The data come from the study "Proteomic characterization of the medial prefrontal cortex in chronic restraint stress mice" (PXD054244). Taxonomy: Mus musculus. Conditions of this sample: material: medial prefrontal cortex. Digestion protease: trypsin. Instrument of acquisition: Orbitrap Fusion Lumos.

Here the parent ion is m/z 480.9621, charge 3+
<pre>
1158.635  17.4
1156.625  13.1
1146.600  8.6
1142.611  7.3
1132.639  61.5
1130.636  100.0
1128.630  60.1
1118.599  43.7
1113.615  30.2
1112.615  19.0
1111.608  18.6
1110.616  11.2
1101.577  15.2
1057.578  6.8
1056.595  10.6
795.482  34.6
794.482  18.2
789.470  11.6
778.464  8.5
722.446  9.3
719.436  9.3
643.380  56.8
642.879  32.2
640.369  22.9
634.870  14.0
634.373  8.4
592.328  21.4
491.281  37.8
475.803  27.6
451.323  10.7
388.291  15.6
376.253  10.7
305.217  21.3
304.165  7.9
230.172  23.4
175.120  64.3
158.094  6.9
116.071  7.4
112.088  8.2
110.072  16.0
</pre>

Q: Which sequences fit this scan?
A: (tmtpro)-ADTLK(tmtpro)ER (confident, 99%)

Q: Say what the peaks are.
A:
- immonium R-NH3, 112.088
- y1-NH3, 158.094
- y1, 175.120
- y2, 304.165
- intact tag, 305.217
- b1, 376.253
- y5++, 475.803
- b2, 491.281
- b3, 592.328
- y3-NH3, 719.436

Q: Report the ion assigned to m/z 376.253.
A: Peak m/z 376.253 -> b1: the first residue (A), charge 1+.